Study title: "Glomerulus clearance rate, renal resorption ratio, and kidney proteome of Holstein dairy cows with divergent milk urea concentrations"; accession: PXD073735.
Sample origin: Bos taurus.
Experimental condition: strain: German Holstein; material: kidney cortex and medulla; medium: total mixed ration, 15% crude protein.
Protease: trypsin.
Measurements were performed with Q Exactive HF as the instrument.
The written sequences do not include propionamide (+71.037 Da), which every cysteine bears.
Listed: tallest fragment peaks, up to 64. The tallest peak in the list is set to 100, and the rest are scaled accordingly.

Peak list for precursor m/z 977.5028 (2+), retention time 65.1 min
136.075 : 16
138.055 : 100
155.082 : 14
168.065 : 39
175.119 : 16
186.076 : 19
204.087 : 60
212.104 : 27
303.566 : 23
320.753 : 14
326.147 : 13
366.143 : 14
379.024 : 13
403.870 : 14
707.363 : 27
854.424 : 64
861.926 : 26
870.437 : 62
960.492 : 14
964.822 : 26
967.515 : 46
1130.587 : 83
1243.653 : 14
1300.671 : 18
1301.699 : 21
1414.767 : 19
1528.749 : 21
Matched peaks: 175.119 [y1 +R]; 707.363 [y7]; 854.424 [y8 +F]; 967.515 [y9 +I]; 1130.587 [y10 +Y]; 1243.653 [y11 +L]; 1300.671 [y12 +G]; 1528.749 [y14 +NN]; 870.437 [y16^2+ +PN]; 861.926 [y16-NH3^2+]; 136.075 [immonium Y]
Ranked matches:
#1 LTPNNNGLYIFTGSSTVR | near certain
PTMs: none | Theoretical neutral mass: 1952.9956 Da | Precursor mass error: -2.3 ppm | Share of listed intensity explained: 48% | From protein: Aminopeptidase N (ANPEP, P79098) | Measured neutral mass: 1952.991 Da | Cleavage: one end was not made by the enzyme